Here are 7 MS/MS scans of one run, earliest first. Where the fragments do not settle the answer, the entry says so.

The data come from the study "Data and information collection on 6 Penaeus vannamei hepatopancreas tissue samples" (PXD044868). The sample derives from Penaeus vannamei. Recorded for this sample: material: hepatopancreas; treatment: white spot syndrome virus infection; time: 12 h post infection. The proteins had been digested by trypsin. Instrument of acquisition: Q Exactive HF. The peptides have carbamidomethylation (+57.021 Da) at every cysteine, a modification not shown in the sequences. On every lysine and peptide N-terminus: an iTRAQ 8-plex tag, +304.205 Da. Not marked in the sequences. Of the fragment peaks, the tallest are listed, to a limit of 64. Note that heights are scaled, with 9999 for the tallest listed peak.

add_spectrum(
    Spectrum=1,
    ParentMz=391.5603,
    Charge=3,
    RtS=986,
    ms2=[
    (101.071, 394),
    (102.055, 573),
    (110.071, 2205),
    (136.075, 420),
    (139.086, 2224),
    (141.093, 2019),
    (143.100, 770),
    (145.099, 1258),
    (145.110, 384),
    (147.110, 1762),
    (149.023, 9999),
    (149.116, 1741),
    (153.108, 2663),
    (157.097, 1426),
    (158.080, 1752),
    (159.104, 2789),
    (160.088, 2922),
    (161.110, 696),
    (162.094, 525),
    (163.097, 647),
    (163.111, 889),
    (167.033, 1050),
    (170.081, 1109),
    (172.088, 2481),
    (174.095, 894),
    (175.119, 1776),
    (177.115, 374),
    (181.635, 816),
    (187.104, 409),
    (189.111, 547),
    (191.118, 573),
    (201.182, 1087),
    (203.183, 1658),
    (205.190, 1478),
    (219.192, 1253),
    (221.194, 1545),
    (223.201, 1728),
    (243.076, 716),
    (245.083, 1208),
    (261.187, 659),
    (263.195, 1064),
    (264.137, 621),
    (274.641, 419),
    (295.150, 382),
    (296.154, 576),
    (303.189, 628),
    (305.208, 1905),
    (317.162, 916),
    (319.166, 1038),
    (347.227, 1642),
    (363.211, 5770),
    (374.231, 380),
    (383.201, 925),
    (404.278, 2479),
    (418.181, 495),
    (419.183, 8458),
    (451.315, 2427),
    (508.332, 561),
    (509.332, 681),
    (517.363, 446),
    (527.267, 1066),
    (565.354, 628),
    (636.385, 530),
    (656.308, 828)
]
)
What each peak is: 101.071 -> Imm-Q; 102.055 -> Imm-E; 110.071 -> Imm-H; 175.119 -> y_1; 264.137 -> y_4^2; 404.278 -> b_1; 517.363 -> b_2; 527.267 -> y_4; 656.308 -> y_5
Leading candidate: VIEHSQR (40%)
Measured neutral mass: 1171.659 Da

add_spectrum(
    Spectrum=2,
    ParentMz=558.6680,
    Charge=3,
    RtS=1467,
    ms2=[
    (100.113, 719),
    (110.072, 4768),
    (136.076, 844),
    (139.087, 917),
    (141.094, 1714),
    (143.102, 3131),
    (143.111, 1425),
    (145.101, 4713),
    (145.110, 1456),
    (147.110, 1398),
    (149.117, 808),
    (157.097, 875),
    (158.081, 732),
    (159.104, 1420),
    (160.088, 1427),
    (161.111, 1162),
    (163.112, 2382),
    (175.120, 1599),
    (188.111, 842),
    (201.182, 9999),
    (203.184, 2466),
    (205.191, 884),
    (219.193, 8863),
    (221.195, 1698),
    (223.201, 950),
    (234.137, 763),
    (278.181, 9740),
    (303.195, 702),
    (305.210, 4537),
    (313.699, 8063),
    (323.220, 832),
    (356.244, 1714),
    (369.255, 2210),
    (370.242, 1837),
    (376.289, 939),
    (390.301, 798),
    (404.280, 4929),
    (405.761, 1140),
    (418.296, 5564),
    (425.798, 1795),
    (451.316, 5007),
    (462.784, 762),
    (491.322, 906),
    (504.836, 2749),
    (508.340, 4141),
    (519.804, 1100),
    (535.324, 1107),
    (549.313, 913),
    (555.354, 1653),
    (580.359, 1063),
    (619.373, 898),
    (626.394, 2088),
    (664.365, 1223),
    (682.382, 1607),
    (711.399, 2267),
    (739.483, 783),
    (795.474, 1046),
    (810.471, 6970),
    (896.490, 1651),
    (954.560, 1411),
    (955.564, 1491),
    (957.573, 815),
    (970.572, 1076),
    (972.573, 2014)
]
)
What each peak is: 110.072 -> Imm-H; 278.181 -> b_2^2; 305.210 -> intact tag; 313.699 -> b_3^2; 370.242 -> b_4^2; 390.301 -> a_1; 405.761 -> b_5^2; 418.296 -> b_1; 451.316 -> y_1; 462.784 -> b_6^2; 508.340 -> y_2; 519.804 -> b_7^2; 555.354 -> b_2; 619.373 -> y_3-17; 626.394 -> b_3; 739.483 -> b_4
Leading candidate: IHAIANNQGK (99%)
Precursor mass error: -0.7 ppm
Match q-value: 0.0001
Protein's organism: Penaeus vannamei
Measured neutral mass: 1672.982 Da
Specificity: one end was not made by the enzyme

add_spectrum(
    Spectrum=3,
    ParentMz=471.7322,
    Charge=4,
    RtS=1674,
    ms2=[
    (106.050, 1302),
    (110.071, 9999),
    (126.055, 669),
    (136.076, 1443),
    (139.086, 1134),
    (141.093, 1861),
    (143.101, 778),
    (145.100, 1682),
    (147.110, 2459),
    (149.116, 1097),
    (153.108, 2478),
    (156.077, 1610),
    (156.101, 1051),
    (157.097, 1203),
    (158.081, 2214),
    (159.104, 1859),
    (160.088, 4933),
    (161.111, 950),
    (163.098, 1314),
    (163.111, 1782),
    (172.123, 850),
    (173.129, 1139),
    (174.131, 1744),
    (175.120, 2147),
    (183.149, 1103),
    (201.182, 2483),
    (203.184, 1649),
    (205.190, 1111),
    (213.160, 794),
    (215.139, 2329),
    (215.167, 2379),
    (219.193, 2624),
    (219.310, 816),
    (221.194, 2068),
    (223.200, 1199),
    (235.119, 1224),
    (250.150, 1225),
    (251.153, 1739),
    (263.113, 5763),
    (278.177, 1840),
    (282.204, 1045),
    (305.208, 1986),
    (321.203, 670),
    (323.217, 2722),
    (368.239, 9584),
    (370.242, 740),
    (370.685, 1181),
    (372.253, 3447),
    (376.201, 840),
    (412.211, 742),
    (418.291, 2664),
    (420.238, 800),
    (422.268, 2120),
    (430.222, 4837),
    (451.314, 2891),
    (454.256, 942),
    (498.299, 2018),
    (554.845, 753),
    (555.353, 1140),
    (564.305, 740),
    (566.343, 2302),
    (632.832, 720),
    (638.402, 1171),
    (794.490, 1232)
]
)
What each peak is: -
Leading candidate: not identified
Measured neutral mass: 1882.900 Da

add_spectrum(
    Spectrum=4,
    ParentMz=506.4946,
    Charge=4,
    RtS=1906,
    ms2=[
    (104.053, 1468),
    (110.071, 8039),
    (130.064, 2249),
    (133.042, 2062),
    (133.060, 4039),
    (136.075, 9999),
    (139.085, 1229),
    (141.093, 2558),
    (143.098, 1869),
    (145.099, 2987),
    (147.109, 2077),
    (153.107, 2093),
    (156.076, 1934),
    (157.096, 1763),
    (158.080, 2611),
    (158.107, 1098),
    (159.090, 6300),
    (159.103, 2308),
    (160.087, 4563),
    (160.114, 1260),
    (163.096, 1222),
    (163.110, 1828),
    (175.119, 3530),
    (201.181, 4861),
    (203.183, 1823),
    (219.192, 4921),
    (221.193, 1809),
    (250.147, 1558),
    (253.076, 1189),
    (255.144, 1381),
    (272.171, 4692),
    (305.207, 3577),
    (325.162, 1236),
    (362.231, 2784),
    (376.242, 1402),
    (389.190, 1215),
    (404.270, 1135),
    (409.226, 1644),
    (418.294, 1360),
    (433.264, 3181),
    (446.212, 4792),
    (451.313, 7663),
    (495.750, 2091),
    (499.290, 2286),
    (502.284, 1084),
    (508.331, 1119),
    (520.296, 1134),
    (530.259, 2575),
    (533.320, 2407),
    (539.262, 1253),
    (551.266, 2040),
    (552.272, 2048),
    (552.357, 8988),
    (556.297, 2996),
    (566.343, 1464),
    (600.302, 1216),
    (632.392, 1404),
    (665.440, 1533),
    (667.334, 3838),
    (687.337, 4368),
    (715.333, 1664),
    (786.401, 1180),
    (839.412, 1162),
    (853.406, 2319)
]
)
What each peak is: 104.053 -> Imm-M; 110.071 -> Imm-H; 133.042 -> Imm-C(cam); 136.075 -> Imm-Y; 175.119 -> y_1; 250.147 -> b_2^2; 255.144 -> y_2-17; 272.171 -> y_2; 362.231 -> b_1; 389.190 -> b_4^2; 409.226 -> y_3; 446.212 -> b_5^2; 495.750 -> b_6^2; 499.290 -> b_2; 530.259 -> b_7-18^2; 539.262 -> b_7^2; 556.297 -> y_4; 687.337 -> y_5; 786.401 -> y_6
Leading candidate: GHYN[Deamidated]NVSCVMFHPR (80%); alternatively GHYNN[Deamidated]VSCVMFHPR (15%)
The fragments leave the site open.
Protein's organism: Penaeus vannamei
Measured neutral mass: 2021.949 Da

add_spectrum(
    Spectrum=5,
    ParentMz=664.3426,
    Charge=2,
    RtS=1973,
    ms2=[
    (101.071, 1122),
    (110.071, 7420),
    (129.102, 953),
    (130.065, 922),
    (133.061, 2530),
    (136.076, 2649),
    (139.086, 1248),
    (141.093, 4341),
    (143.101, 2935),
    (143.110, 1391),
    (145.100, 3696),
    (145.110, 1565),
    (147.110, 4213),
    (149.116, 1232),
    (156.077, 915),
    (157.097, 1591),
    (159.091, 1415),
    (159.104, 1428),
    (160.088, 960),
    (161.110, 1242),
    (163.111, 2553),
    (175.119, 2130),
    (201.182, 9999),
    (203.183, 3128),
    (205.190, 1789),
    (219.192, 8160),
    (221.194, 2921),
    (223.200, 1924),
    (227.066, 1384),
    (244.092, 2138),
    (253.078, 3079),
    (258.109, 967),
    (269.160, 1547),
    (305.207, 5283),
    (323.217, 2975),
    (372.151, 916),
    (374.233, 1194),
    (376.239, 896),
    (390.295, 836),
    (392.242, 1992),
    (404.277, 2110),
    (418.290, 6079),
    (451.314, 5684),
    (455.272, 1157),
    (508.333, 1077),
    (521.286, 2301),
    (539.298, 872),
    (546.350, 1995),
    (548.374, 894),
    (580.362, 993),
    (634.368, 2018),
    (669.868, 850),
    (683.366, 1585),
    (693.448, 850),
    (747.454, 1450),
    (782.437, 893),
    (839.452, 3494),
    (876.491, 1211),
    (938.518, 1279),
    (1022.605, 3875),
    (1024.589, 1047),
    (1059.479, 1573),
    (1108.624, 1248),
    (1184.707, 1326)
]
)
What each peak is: 101.071 -> Imm-Q; 133.061 -> y_1; 244.092 -> y_2-18; 372.151 -> y_3-18; 392.242 -> b_1; 683.366 -> b_4; 782.437 -> b_5; 839.452 -> b_6; 938.518 -> b_7
Leading candidate: SFGSVGVQEN (85%)
Precursor mass error: -1.2 ppm
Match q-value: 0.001
Measured neutral mass: 1326.671 Da
Specificity: one end was not made by the enzyme

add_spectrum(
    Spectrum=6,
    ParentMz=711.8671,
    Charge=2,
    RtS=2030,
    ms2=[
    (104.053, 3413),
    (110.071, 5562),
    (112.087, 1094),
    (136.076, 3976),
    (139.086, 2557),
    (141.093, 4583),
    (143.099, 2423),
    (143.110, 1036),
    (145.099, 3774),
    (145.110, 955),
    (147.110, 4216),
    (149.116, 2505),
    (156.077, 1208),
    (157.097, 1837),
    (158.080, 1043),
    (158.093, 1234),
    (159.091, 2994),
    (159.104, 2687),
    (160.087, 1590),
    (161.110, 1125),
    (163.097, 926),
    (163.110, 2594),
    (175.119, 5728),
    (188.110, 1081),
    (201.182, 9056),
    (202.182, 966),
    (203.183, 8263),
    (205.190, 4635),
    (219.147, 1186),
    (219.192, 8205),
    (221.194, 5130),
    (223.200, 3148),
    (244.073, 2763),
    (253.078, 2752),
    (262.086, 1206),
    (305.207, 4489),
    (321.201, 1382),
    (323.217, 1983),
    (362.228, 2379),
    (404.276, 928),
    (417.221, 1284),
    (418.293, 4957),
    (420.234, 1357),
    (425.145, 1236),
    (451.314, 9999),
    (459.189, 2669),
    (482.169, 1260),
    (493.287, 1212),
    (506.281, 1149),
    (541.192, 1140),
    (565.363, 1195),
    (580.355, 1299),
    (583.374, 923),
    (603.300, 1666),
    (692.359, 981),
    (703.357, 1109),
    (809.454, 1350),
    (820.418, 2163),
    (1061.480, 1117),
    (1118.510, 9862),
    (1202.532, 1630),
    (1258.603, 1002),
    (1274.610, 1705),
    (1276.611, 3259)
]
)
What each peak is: 112.087 -> Imm-R-17; 158.093 -> y_1-17; 159.091 -> Imm-W; 175.119 -> y_1; 305.207 -> intact tag; 362.228 -> b_1; 417.221 -> y_4; 506.281 -> b_3; 603.300 -> y_5; 692.359 -> b_4; 703.357 -> precursor-17^2; 820.418 -> b_5; 1061.480 -> y_9
Leading candidate: GGSWQWAGNR (75%)
Measured neutral mass: 1421.720 Da

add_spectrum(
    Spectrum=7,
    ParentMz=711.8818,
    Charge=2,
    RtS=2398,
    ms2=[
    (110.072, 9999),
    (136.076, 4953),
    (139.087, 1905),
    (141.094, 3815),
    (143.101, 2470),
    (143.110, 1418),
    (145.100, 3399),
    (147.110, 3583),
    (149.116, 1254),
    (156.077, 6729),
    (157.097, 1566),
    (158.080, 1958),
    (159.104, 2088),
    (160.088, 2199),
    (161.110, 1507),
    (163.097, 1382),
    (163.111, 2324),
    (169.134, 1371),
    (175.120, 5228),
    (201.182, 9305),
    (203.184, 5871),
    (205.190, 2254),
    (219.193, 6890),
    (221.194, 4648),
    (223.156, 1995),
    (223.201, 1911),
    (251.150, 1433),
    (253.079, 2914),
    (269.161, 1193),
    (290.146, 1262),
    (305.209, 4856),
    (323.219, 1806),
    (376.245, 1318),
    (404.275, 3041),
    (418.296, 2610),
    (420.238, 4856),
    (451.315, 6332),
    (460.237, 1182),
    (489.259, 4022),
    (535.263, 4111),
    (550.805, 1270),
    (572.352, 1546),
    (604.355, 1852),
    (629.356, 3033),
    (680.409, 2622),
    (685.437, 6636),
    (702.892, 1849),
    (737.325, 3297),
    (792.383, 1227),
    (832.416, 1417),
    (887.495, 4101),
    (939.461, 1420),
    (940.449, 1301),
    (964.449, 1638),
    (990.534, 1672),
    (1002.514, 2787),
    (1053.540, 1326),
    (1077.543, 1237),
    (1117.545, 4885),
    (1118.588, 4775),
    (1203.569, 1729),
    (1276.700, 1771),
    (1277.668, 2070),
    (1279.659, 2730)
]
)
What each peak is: 175.120 -> y_1; 420.238 -> b_1; 535.263 -> b_2; 572.352 -> y_6; 685.437 -> y_7; 737.325 -> b_4; 887.495 -> y_9; 964.449 -> b_7; 1002.514 -> y_10; 1077.543 -> b_8
Leading candidate: DDSDIGGLLGR with an M+1 precursor (99%)
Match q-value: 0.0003
Protein's organism: Penaeus vannamei
Measured neutral mass: 1421.749 Da (M+1 peak)